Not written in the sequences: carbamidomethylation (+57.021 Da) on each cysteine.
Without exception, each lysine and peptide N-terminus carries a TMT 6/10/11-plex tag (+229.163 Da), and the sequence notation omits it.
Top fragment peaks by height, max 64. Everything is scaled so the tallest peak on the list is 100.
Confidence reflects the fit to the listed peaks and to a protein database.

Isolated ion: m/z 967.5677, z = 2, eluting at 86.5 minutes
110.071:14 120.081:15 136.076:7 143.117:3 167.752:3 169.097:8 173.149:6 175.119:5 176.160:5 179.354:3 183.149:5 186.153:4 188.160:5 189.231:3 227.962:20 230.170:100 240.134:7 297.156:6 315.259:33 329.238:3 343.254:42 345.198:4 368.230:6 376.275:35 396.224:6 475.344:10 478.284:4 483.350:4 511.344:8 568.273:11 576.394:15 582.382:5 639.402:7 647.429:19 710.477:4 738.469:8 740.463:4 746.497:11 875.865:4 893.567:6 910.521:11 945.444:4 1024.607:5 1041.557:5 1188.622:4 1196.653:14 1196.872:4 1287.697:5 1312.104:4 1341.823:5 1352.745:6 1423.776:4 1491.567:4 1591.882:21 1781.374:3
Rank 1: LPAAGVGDMFVATVK, probability 99%
Monoisotopic mass: 1933.1113 Da
Precursor error: +5.0 ppm
Explained intensity: 75%
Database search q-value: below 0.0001
Organism: Drosophila melanogaster
Fragment ions: 230.170 -> intact tag | 343.254 -> b1 | 376.275 -> y1 | 315.259 -> a1 | 1591.882 -> y14 | 647.429 -> y4 | 576.394 -> y3 | 120.081 -> imm F | 1196.653 -> y9 | 746.497 -> y5 | 910.521 -> b8 | 475.344 -> y2 | 169.097 -> int PA | 738.469 -> b6 | 511.344 -> b3 | 240.134 -> int PAA | 639.402 -> b5 | 1352.745 -> y11 | 396.224 -> int PAAGV | 893.567 -> y6 | 297.156 -> int PAAG | 1041.557 -> b9 | 582.382 -> b4 | 1024.607 -> y7 | 1287.697 -> b11 | 710.477 -> a6 | 1423.776 -> y12 | 1188.622 -> b10 | 483.350 -> a3

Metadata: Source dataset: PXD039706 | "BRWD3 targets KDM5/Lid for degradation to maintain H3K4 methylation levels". Sampled organism(s): Drosophila melanogaster. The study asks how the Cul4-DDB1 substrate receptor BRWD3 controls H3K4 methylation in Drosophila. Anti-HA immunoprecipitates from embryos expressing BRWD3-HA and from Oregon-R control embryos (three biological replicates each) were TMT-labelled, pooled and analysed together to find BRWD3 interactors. Conditions of this sample: material: embryos; time: 18-24 h after egg laying; extract: anti-HA immunoprecipitation; mixed conditions: BRWD3-HA IP and Oregon-R control IP, 3 replicates each. Digestion of the proteins employed trypsin. Run on Orbitrap Fusion, fragmented with HCD.